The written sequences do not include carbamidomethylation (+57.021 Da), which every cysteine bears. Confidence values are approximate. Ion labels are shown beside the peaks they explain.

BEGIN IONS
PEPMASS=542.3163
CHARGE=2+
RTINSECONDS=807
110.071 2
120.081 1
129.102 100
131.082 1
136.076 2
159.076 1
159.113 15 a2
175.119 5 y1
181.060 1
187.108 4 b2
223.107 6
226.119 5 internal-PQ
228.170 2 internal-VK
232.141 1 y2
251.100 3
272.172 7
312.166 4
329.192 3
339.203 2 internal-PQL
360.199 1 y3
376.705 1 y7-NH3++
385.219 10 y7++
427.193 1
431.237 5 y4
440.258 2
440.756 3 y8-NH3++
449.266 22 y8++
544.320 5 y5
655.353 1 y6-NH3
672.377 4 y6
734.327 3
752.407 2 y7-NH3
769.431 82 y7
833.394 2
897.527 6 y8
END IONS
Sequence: SVKPQLAQGR, very strong, 99%
PTMs: none | Chemical formula: C46H82N16O14 | Mass error: -1.5 ppm | Bonds covered: 8 of 9 | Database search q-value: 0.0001 | Source protein: Protein LSM14 homolog A (Lsm14a, Q8K2F8) | Protein positions: 172-181 | Order not shown by the fragments: S1-V2

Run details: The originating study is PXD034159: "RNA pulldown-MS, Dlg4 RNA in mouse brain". The sample was prepared from Mus musculus. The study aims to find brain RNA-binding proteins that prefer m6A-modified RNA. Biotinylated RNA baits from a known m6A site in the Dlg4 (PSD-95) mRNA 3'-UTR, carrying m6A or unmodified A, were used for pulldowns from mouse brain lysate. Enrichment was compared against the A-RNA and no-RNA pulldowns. Conditions of this sample: material: brain lysate; extract: RNA pulldown eluate (biotin elution). Digestion was done with trypsin. Analysis was carried out on Q Exactive HF.